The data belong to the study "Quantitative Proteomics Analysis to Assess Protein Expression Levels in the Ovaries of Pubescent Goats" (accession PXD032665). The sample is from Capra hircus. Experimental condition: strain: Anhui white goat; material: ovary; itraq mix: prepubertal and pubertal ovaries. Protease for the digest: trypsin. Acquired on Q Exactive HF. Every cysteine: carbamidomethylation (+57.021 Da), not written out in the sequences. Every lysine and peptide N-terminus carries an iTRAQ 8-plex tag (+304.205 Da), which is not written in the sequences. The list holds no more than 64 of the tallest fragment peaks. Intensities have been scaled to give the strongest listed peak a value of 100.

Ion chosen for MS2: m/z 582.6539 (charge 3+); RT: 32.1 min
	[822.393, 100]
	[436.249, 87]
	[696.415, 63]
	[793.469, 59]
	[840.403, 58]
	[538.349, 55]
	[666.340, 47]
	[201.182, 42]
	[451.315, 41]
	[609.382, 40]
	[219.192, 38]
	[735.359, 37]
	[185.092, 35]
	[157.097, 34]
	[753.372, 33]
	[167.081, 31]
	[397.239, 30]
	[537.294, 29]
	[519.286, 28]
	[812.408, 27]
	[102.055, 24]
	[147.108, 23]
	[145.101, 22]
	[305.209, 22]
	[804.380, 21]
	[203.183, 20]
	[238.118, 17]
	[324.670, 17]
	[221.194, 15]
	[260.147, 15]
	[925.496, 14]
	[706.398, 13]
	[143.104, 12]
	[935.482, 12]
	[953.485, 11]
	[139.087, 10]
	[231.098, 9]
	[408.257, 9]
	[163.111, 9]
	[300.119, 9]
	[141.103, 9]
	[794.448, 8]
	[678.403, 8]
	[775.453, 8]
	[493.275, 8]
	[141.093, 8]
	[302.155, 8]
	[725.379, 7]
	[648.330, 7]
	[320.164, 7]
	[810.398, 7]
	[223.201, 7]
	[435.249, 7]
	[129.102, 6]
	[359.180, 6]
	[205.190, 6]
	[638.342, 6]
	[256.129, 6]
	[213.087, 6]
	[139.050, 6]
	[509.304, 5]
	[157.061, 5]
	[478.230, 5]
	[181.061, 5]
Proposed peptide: MTESSLPSASK (0.99)
Formula: C60[13C]14H128N18[15N]2O25S | Calculated monoisotopic mass: 1744.9491 Da | Explained intensity: 73% | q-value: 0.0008 | Neutral mass: 1744.940 Da
Fragment matches:
451.315	y1
538.349	y2
609.382	y3
696.415	y4
793.469	y5
397.239	y5^2
436.249	b1
537.294	b2
666.340	b3
753.372	b4
840.403	b5
953.485	b6
678.403	y4-18
775.453	y5-18
519.286	b2-18
648.330	b3-18
735.359	b4-18
822.393	b5-18
935.482	b6-18
408.257	a1
509.304	a2
638.342	a3
725.379	a4
812.408	a5
925.496	a6
157.097	internal-PS-28
167.081	internal-PS-18
185.092	internal-PS
213.087	internal-TE-18
231.098	internal-TE
238.118	internal-PSA-18
256.129	internal-PSA
102.055	immonium E
305.209	tag ion